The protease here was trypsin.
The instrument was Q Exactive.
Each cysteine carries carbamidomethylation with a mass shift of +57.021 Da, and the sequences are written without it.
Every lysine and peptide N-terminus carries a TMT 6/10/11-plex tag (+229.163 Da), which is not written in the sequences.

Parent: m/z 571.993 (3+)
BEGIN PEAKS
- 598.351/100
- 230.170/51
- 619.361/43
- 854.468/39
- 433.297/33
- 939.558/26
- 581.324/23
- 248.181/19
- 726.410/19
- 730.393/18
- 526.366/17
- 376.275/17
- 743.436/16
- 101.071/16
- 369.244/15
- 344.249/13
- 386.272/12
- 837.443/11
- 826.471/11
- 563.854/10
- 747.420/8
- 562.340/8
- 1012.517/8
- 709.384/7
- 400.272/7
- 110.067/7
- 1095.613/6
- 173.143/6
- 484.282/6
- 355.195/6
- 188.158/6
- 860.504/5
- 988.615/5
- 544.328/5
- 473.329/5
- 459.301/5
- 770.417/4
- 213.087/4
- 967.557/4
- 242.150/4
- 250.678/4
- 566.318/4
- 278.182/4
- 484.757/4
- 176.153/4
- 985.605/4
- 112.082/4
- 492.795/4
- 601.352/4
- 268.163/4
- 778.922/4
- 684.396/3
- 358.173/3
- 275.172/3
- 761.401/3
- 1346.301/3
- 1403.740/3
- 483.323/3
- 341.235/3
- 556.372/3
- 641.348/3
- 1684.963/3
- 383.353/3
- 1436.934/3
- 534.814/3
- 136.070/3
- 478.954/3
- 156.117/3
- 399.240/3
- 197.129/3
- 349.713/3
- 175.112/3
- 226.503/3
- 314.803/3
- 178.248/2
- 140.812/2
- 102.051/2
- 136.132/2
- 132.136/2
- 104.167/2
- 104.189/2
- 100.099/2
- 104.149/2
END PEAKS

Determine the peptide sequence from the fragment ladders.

The precursor, m/z 571.993 with charge state 3+, has neutral mass 1712.957 Da.

Beginning at water plus a proton (19.018), read the y ions from the C-terminus:
y1 376.275: +357.257 = K(+229.16)
y2 433.297: +57.022 = G
y3 562.340: +129.043 = E
y4 619.361: +57.021 = G
y5 747.420: +128.059 = Q
y6 860.504: +113.084 = L/I
End of the y ladder to MH+: 853.46 = a stretch that the mass alone does not identify

The b series goes from the N-terminus, and its starting value is a proton (1.007):
b1 386.272: +385.265 = R with the terminal +229.16
b2 483.323: +97.051 = P
b3 598.351: +115.028 = D
b4 726.410: +128.059 = Q
b5 854.468: +128.058 = Q
b6 967.557: +113.089 = L/I
b7 1095.613: +128.056 = Q

The matched peptide reads RPDQQLQGEGK and has a calculated mass of 1712.958 Da. Caveat: nothing in these steps tells L from I.

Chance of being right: 99%
Peak identities: imm Q at 101.071 | int(PD) at 213.087 | intact tag at 230.170 | int(QL) at 242.150 | b4-NH3(2+) at 355.195 | y1 at 376.275 | b1 at 386.272 | y2 at 433.297 | b2 at 483.323 | b6(2+) at 484.282 | y3-H2O at 544.328 | y3 at 562.340 | p-NH3(3+) at 566.318 | b3-NH3 at 581.324 | b3 at 598.351 | y4-H2O at 601.352 | y4 at 619.361 | b4-NH3 at 709.384 | b4 at 726.410 | y5-NH3 at 730.393 | y5 at 747.420 | a5 at 826.471 | b5-NH3 at 837.443 | b5 at 854.468 | y6 at 860.504 | a6 at 939.558 | b6 at 967.557 | b7 at 1095.613